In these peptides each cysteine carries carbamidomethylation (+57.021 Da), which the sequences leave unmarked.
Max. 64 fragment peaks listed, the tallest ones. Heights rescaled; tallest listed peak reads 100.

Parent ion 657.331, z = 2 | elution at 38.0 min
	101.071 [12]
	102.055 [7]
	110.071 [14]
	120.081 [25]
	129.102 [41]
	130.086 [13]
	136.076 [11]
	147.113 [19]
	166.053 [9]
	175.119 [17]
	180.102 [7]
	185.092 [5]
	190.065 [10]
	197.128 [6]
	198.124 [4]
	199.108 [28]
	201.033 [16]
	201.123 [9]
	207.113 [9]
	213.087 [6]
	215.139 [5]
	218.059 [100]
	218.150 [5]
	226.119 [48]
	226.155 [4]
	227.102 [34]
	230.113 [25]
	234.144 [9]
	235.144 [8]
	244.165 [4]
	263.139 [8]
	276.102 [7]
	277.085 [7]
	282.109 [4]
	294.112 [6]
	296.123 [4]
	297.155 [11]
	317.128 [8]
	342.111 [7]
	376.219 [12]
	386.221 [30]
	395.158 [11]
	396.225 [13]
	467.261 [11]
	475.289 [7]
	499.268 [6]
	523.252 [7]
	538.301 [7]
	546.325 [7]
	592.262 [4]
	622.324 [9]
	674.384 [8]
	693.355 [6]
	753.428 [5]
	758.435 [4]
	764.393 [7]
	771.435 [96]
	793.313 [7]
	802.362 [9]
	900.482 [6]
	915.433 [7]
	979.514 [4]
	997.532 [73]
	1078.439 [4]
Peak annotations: 147.113 y1; 234.144 y2; 376.219 y4; 475.289 y5; 546.325 y6; 674.384 y8; 771.435 y9; 386.221 y9++; 900.482 y10; 997.532 y11; 499.268 y11++; 218.059 b2; 317.128 b3; 129.102 y1-H2O; 130.086 y1-NH3; 753.428 y9-H2O; 979.514 y11-H2O; 190.065 a2; 197.128 int VP; 199.108 int PE-CO; 226.119 int PGA; 227.102 int PE; 230.113 int AAS; 297.155 int PGAA; 396.225 int PGAAV; 467.261 int PGAAVA; 523.252 int PEPGAA; 102.055 E immonium
Hits:
1) GCVPEPGAAVAASK (0.99)
PTMs: only the fixed ones
Molecular formula: C55H92N16O19S
Monoisotopic mass: 1312.6445 Da
Source protein: Androgen receptor (AR, P10275)
Protein's organism: Homo sapiens

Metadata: The origin of the sample is Homo sapiens. Experimental condition: strain: VCaP; material: prostate cancer cell line. The digesting enzyme was trypsin. MS instrument: Q Exactive Plus | fragmentation: HCD.